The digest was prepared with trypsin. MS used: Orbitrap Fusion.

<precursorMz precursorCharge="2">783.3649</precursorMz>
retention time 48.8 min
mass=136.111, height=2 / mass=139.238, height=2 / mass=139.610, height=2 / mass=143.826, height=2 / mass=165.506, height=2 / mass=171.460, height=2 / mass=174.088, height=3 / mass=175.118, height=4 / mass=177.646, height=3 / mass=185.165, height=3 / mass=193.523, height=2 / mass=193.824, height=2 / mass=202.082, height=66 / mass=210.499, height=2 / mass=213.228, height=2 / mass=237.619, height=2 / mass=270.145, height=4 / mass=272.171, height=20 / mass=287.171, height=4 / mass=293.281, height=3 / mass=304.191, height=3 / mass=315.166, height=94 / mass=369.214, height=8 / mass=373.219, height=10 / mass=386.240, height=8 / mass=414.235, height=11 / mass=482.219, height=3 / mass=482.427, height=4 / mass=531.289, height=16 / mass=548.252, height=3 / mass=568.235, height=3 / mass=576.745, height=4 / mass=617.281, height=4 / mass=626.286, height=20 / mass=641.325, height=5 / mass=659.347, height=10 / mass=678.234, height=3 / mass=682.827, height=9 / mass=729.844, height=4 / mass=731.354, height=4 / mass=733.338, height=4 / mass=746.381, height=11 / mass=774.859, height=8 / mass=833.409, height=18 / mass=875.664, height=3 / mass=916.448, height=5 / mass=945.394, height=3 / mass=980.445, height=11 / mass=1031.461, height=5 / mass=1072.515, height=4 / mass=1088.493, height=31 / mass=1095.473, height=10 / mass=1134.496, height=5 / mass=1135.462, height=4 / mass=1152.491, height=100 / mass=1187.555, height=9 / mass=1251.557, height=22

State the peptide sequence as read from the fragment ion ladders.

In neutral form, the 2+ precursor at m/z 783.3649 has a mass of 1564.715 Da.

y series, C-terminal residue first, counted from water plus a proton (19.018):
y1 175.118: +156.100 = R
y2 272.171: +97.053 = P
y3 373.219: +101.048 = T
y5 531.289: +158.070 = a gap (could be A + S, or G + T, in either order)
y6 659.347: +128.058 = Q
y7 746.381: +87.034 = S
y8 833.409: +87.028 = S
y9 980.445: +147.036 = M(+15.99)
y10 1095.473: +115.028 = D
y11 1152.491: +57.018 = G
y12 1251.557: +99.066 = V
Subtracting the last y ion from MH+: 314.17 = a gap (could be K + W, in either order)

b ladder, starting at 1.007 for a proton, read from the N-terminus:
b2 202.082: +201.075 = a gap (could be N + S, in either order)
b3 315.166: +113.084 = L/I
b4 414.235: +99.069 = V

Putting the steps together: [gap 201.075]LVGDM[Oxidation]SSQ[gap 158.070]TPR. This is not a full sequence. Read L as L or I.

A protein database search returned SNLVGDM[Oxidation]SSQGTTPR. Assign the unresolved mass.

The gap of 201.075 is SN, calculated 201.075.
The gap of 158.070 is GT, calculated 158.069.
Its calculated mass is 1564.715 Da, and the precursor gives 1564.715.

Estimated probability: 0.99
Identified fragments:
a2+: 174.09
y1+: 175.12
b2+: 202.08
y2+: 272.17
a3+: 287.17
b3+: 315.17
y3+: 373.22
a4+: 386.24
b4+: 414.24
y9-NH3++: 482.22
y5+: 531.29
y11-NH3++: 568.24
y11++: 576.75
y12-H2O++: 617.28
y12++: 626.29
y6+: 659.35
y13++: 682.83
y7+: 746.38
prec-NH3++: 774.86
y8+: 833.41
y9-CH4SO+: 916.45
y9+: 980.45
y11-CH4SO+: 1088.49
y10+: 1095.47
y11-NH3+: 1135.46
y11+: 1152.49
y12+: 1251.56